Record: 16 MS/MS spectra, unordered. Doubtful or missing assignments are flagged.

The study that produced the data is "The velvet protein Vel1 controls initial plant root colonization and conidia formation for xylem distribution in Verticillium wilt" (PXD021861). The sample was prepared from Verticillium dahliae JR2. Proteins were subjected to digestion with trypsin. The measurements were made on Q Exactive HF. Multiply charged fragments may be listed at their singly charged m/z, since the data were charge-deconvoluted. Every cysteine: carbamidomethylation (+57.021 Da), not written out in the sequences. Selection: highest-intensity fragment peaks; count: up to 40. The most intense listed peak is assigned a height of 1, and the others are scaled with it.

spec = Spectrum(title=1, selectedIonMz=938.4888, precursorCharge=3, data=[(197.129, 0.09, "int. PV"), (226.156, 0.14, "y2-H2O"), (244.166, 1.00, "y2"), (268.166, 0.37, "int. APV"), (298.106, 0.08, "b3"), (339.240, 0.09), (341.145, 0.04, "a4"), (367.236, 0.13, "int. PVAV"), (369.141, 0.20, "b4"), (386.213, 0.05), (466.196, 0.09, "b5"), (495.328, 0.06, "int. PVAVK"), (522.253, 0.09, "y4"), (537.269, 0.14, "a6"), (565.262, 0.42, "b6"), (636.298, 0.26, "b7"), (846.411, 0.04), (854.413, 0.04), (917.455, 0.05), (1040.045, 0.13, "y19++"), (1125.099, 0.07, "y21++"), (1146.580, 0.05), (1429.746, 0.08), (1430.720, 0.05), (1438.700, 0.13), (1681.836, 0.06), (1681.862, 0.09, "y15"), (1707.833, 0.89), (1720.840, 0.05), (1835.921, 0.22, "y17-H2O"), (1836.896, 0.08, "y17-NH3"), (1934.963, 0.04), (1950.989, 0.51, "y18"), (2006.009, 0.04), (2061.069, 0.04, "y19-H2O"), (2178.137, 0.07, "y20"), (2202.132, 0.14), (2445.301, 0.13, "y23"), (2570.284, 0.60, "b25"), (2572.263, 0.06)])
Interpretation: (pyro)-QDAAPVAVKPATPPAERPAIVNDYDPK
How sure: highly likely, 90%

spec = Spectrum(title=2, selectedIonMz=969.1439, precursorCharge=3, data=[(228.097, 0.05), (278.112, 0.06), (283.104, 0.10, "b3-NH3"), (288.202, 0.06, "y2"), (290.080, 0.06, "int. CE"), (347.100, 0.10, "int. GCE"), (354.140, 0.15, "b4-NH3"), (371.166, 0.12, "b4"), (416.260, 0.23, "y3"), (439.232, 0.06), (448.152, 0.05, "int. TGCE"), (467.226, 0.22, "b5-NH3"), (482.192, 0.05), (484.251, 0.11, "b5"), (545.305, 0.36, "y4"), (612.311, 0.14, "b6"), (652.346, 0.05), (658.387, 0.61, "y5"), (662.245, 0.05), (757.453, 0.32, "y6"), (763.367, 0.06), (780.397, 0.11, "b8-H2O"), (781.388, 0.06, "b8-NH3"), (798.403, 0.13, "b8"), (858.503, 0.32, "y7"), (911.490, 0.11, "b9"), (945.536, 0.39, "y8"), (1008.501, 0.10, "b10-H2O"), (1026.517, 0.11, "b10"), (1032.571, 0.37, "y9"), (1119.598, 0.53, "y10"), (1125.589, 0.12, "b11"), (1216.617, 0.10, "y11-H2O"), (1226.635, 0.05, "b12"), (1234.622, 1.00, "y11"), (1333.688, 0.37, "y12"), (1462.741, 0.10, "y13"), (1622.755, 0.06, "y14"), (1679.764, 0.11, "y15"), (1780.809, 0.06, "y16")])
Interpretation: QGNAIQSVIDVTGCEVDSSSTVLEQLR
How sure: almost certain, 99%

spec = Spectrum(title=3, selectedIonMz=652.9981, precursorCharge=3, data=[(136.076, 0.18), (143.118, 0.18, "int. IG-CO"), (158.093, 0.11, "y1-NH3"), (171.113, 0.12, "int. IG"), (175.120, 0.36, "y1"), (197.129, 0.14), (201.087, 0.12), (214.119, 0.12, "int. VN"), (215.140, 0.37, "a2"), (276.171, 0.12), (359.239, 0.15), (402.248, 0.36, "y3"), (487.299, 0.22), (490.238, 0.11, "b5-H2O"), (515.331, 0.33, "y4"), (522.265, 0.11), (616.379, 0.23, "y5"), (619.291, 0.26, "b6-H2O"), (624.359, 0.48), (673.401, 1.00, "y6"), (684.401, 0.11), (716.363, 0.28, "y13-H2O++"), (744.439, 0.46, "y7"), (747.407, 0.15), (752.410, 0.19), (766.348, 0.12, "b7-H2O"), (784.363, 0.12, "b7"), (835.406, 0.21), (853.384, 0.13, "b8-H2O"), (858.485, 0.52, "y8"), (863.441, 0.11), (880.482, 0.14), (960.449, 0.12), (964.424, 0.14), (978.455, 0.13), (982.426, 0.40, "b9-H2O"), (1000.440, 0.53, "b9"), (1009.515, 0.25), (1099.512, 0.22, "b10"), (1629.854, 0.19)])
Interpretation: EIGAHEFSEVNAGTIVQR
How sure: almost certain, 99%

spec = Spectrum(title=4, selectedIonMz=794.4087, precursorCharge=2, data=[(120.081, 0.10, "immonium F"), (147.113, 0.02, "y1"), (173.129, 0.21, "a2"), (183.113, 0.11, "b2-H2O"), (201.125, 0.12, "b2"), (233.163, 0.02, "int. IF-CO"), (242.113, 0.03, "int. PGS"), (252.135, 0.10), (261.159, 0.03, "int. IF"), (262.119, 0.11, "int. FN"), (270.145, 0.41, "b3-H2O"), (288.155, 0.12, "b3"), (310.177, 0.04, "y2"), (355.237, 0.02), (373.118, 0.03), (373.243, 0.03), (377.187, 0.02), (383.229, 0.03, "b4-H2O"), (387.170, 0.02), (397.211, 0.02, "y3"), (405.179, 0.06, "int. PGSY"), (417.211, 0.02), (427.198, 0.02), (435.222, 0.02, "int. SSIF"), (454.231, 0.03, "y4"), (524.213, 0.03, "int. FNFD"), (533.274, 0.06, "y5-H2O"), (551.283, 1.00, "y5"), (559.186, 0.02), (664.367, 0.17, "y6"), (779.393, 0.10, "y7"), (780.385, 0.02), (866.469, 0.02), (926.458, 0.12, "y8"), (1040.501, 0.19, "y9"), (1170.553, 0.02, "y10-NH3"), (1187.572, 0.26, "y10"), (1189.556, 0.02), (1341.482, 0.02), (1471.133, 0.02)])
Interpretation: ISSIFNFDIPGSYK
How sure: almost certain, 99%

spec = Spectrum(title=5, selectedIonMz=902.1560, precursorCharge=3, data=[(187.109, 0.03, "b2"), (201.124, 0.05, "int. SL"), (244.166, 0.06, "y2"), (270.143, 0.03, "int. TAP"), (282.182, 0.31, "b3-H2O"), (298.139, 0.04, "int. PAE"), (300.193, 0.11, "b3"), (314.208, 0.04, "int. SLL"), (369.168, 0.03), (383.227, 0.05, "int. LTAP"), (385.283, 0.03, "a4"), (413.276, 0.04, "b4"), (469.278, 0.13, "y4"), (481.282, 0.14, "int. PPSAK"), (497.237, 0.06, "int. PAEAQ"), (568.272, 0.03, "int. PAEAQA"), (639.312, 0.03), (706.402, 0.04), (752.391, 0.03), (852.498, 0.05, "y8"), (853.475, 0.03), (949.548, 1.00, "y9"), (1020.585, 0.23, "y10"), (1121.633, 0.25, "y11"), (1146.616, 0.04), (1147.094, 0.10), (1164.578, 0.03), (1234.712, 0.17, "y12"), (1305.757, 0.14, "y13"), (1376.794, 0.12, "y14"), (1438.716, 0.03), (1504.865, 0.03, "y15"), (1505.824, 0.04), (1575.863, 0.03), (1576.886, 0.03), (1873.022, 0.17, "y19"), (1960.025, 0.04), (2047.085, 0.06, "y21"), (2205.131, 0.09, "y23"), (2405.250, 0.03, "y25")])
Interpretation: VSLLSSASSPAEAQAALTAPPSAKPQPK
How sure: almost certain, 99%

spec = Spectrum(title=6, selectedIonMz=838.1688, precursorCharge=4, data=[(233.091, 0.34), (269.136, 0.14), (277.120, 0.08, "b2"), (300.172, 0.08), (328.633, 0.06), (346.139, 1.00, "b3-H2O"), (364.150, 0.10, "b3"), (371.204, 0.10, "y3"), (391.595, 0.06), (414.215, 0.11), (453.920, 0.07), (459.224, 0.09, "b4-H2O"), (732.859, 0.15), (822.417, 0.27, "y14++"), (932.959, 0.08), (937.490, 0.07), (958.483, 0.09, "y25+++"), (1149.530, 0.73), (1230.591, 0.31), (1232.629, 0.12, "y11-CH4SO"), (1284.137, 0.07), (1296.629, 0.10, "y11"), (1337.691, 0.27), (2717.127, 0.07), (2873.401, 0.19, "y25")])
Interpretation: (ac)-AYSLPPLPYAYDALEPHISAQIM(ox)ELHHSK
How sure: about even, 60%
Other candidates: another sequence or form (about even, 40%)

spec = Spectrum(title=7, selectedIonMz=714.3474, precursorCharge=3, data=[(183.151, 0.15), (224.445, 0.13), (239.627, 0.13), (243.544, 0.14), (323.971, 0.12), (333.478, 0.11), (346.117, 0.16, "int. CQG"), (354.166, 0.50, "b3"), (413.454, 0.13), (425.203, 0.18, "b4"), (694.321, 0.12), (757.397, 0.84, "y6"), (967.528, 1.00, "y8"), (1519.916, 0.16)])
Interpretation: (pyro)-QEIAAWCQGFPLPIEGWR
How sure: about even, 60%
Other candidates: another sequence or form (about even, 40%)

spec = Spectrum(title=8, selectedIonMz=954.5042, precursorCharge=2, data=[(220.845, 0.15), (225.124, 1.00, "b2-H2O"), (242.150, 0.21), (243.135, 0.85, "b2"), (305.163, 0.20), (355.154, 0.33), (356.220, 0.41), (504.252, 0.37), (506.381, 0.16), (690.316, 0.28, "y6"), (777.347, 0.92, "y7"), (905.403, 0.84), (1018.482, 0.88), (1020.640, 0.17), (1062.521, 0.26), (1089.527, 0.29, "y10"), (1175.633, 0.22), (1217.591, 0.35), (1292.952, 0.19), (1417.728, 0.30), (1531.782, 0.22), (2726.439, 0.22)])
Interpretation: LENHVLIKSPSAAEM(ox)PR
How sure: highly likely, 90%

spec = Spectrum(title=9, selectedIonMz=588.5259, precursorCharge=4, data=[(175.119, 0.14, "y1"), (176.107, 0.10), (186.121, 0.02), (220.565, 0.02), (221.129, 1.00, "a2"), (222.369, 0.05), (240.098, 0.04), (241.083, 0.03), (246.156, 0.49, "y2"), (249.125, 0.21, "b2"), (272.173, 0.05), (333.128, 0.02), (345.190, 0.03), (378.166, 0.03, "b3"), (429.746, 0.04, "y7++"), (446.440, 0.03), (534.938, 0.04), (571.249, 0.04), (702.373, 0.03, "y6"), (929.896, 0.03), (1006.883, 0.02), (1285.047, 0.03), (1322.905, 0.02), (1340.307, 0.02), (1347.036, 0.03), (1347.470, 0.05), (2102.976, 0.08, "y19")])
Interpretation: TFEQEDADRGASADREVVEAR
How sure: highly likely, 90%

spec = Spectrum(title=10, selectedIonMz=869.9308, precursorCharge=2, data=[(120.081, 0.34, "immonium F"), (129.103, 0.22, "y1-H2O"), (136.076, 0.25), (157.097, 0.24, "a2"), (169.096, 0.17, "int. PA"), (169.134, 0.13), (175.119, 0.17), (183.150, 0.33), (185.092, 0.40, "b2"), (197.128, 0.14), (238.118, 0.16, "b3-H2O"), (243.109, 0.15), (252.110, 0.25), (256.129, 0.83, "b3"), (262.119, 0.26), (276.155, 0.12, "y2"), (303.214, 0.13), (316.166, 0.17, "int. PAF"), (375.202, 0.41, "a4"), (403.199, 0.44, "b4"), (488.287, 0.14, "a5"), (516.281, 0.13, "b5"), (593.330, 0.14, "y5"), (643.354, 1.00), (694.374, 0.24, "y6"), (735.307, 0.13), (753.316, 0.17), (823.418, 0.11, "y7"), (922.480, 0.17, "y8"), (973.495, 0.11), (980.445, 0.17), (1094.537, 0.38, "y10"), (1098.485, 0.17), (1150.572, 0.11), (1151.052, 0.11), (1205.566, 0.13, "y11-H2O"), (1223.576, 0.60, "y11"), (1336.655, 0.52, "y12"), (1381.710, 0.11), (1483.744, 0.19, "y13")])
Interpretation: SPAFIEGDVETGFIEK
How sure: almost certain, 99%

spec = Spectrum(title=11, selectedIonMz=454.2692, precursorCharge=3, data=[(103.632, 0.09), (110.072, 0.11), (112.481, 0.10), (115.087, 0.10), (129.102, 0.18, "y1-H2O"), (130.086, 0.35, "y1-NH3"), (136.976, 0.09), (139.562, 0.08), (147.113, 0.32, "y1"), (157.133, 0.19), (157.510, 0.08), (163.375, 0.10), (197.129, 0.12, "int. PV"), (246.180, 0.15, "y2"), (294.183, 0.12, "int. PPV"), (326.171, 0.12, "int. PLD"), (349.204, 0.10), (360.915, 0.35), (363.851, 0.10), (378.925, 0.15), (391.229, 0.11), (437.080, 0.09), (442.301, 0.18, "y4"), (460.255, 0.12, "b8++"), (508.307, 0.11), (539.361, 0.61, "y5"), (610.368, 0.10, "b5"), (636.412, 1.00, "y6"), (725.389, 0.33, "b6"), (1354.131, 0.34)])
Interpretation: DRKPLDPPPVVK
How sure: almost certain, 99%

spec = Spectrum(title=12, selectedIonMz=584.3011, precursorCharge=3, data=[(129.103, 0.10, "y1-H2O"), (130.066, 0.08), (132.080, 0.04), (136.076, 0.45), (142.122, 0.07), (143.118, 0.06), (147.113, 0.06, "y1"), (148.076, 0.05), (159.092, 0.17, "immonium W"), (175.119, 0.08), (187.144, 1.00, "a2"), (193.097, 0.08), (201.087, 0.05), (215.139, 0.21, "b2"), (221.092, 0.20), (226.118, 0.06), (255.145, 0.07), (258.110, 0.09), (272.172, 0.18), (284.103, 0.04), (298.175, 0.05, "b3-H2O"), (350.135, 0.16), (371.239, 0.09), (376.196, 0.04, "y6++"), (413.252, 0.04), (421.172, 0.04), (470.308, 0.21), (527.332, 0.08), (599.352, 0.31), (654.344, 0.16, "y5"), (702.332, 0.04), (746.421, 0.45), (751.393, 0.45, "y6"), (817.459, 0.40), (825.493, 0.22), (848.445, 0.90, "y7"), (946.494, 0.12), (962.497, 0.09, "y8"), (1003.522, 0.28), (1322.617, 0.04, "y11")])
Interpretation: TITLSSWNPPPCHLK
How sure: almost certain, 99%

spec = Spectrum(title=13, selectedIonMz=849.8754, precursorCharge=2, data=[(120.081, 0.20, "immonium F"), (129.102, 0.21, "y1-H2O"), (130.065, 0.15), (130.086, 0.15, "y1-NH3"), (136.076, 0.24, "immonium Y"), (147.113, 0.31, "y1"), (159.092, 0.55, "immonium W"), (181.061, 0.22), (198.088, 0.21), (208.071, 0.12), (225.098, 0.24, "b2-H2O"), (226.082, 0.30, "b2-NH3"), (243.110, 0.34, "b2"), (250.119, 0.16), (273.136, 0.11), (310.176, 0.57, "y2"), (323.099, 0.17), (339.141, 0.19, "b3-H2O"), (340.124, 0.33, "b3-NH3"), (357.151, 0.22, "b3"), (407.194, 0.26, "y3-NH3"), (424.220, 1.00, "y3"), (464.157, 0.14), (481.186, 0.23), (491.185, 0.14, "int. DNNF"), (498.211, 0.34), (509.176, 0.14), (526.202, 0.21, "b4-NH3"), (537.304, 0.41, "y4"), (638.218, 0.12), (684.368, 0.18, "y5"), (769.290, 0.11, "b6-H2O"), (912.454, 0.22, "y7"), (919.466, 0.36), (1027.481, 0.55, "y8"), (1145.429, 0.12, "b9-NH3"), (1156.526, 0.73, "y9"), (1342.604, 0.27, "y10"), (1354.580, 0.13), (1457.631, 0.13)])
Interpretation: QNNWEDNNFINYK
How sure: almost certain, 99%

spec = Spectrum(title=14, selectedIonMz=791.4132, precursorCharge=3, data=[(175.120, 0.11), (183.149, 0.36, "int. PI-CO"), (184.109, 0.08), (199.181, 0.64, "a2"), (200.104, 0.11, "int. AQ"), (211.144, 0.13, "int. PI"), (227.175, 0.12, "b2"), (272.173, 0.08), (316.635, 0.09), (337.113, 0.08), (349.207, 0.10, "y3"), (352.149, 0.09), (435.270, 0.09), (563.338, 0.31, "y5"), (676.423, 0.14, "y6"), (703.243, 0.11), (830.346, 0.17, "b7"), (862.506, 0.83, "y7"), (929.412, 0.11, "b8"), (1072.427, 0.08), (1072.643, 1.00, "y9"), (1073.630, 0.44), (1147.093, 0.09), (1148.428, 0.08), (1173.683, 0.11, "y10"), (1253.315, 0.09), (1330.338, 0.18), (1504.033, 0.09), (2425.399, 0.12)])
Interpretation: LLEDEDDVAAQTPIWLTLTTK
How sure: highly likely, 90%

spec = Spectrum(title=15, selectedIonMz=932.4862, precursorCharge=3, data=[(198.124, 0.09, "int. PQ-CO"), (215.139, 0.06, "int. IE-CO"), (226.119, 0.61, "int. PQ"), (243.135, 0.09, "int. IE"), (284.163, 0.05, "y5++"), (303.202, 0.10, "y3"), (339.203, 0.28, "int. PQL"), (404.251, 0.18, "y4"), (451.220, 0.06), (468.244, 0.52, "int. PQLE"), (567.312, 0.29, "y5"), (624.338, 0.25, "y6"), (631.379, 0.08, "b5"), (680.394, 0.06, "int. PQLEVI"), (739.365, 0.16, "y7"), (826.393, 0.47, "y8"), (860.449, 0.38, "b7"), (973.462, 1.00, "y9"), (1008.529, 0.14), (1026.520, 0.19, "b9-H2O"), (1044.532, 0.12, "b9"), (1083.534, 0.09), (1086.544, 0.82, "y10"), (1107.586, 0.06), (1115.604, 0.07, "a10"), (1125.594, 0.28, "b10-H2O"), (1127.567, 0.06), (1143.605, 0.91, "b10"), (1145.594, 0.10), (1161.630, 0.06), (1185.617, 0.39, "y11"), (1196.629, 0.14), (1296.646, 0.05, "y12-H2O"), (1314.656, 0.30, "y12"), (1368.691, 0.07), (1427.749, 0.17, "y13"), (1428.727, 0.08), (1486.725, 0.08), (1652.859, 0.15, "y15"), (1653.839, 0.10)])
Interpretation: KIEFLNDPSVPQLEVIFSDGYTGVK
How sure: almost certain, 99%

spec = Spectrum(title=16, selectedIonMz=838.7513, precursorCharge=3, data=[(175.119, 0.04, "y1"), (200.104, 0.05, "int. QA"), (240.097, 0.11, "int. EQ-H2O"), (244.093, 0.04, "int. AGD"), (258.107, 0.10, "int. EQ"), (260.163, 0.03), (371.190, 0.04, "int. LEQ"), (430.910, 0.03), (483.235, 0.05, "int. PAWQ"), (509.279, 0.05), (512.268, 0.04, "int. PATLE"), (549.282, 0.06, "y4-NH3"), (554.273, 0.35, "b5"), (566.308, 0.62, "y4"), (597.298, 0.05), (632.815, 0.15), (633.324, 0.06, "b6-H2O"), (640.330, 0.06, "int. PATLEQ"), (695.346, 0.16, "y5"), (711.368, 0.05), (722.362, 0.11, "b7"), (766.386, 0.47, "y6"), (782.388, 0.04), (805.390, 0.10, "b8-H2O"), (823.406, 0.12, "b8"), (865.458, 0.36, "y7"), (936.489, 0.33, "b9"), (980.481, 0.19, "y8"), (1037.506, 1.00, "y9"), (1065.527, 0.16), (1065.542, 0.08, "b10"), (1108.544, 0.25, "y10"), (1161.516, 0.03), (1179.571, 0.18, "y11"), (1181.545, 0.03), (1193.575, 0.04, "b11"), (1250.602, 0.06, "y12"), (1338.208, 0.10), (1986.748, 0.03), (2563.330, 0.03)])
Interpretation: APAWQPATLEQAAAAGDVAEPFFR
How sure: almost certain, 99%